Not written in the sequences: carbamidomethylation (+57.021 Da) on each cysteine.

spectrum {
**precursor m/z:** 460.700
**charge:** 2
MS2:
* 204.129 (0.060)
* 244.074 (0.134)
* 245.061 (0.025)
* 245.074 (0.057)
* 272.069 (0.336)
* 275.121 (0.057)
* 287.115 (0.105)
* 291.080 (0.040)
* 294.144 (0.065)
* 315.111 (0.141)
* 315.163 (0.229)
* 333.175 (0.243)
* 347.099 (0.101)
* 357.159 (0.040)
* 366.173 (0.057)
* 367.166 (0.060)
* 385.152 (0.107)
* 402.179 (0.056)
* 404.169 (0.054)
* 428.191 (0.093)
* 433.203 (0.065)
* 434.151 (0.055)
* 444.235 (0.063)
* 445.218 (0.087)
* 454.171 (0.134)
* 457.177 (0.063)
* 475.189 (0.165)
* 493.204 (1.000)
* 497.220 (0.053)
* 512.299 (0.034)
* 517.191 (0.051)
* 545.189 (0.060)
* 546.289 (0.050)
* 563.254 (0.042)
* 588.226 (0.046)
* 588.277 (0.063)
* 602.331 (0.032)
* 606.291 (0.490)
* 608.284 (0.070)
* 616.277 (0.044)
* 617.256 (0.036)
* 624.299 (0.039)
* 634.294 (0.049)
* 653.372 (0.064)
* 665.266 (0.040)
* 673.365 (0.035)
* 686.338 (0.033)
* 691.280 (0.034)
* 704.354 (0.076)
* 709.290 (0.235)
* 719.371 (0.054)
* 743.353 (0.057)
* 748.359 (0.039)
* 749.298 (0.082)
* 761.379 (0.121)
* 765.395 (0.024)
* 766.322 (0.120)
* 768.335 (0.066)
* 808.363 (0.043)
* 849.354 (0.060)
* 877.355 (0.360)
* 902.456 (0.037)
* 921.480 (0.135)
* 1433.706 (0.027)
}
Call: AT[-18.0106]CLCEGK - 0.90
Modifications: dehydration on T2 | Share of listed intensity explained: 49% | Bond coverage: 5 of 7 | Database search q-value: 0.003 | Source protein: Cysteine-rich secretory protein 1 (Crisp1, Q03401) | Position in protein: 235-242 | Observed mass: 919.385 Da | Residues the ladder does not order: E6-K8
Assigned peaks: T[-18.0106]C internal 244.074, a3 287.115, b3 315.111, y3-H2O 315.163, y3 333.175, CEG internal 347.099, T[-18.0106]CL internal 357.159, b4 428.191, CLC internal 434.151, y4-H2O 475.189, y4 493.204, T[-18.0106]CLC internal 517.191, b5 588.226, y5-H2O 588.277, y5 606.291, y6-NH3 749.298, y6 766.322, y7 849.354

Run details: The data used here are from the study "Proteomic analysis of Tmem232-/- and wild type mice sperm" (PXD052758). Species sampled: Mus musculus. Conditions of this sample: material: sperm from caudal epididymis; time: 8 weeks old; multiplexed genotypes: Tmem232 knockout and wild type. Proteins were cut into peptides with trypsin. Which instrument? timsTOF Pro. Processing: isotope clusters collapsed and converted to charge 1; other peaks left as measured.